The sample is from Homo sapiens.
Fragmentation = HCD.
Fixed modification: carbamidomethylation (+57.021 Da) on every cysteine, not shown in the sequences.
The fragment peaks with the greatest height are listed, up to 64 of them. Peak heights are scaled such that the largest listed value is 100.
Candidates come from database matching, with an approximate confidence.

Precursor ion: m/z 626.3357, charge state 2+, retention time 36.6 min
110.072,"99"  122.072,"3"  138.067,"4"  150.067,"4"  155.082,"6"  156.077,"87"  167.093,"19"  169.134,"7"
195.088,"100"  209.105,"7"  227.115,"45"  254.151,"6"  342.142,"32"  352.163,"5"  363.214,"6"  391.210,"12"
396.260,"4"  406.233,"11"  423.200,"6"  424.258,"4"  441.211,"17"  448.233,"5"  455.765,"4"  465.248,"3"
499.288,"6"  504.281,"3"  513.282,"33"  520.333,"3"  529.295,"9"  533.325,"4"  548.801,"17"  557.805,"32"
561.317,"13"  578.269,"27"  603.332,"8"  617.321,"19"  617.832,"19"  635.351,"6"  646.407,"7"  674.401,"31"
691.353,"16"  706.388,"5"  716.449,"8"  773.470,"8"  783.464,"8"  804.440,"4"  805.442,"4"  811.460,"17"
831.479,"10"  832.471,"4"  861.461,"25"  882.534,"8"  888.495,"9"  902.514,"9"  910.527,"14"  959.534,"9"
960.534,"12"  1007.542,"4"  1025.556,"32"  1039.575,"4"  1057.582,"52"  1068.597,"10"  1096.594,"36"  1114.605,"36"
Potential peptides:
  HGPVGLLHVDAH | 0.99
Modified residues: none
Chemical formula: C56H86N18O15
Precursor error: +3.9 ppm
Explained intensity: 86%
Bonds covered: 11 of 11
Source protein: Guanidino acid hydrolase, mitochondrial (AGMAT, Q9BSE5)
Protein positions: 176-187
Organism: Homo sapiens
Measured neutral mass: 1250.657 Da
Order not shown by the fragments: none
Fragment assignments: 110.072 [imm H], 138.067 [y1-18], 155.082 [internal-GP], 156.077 [y1], 167.093 [a2], 195.088 [b2], 209.105 [y2-18], 227.115 [y2], 254.151 [internal-GPV], 342.142 [y3], 352.163 [internal-HVD], 363.214 [a4], 391.210 [b4], 406.233 [b8^2], 423.200 [y4-18], 441.211 [y4], 448.233 [b5], 455.765 [b9^2], 465.248 [internal-LHVD], 504.281 [b10-18^2], 513.282 [b10^2], 529.295 [y10^2], 533.325 [a6], 548.801 [b11^2], 557.805 [y11^2], 561.317 [b6], 578.269 [y5], 646.407 [a7], 674.401 [b7], 691.353 [y6], 783.464 [a8], 804.440 [y7], 811.460 [b8], 861.461 [y8], 882.534 [a9], 910.527 [b9], 960.534 [y9], 1007.542 [b10-18], 1025.556 [b10], 1039.575 [y10-18], 1057.582 [y10], 1068.597 [a11], 1096.594 [b11], 1114.605 [y11]